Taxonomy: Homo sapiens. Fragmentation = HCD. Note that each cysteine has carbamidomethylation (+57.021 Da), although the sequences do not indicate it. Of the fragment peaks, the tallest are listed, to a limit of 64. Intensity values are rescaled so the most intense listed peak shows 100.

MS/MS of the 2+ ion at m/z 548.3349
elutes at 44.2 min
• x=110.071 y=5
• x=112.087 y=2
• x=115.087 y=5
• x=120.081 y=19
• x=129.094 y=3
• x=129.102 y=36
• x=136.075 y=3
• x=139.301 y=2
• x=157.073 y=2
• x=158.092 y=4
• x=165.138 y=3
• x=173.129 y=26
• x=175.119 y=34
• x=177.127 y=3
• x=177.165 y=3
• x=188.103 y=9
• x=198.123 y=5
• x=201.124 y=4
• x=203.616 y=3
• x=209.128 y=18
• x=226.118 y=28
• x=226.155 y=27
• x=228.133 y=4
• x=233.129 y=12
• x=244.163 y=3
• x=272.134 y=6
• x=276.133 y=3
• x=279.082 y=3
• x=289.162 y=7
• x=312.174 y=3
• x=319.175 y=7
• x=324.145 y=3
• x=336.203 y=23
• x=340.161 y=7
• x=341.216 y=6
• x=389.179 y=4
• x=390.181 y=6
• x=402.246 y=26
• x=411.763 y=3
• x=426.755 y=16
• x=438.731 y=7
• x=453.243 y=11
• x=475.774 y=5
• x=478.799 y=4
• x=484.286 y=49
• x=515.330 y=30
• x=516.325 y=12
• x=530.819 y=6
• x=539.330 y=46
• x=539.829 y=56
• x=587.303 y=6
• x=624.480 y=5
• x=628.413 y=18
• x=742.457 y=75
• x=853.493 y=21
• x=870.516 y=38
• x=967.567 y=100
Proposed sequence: KPQNLLINR
Reliability: 99%
Modified residues: none
Formula: C48H86N16O13
Calculated monoisotopic mass: 1094.6560 Da
Precursor mass error: -0.7 ppm
Taxon: Homo sapiens
Order taken from the database: none
Assigned peaks: y(1) at 175.12; y(2) at 289.16; y(3) at 402.25; y(4) at 515.33; y(5) at 628.41; y(6) at 742.46; y(7) at 870.52; y(8) at 967.57; y(8)^2 at 484.29; b(2) at 226.16; y(1)-17 at 158.09; y(2)-17 at 272.13; y(7)-17 at 853.49; y(8)-17^2 at 475.77; b(2)-17 at 209.13; b(3)-18 at 336.20; b(4)-17^2 at 226.12; prec-18^2 at 539.33; int(NL) at 228.13; int(PQN) at 340.16; int(NLL) at 341.22; int(PQNL) at 453.24; R-17 immonium at 112.09; prec-18^2 M+1 at 539.83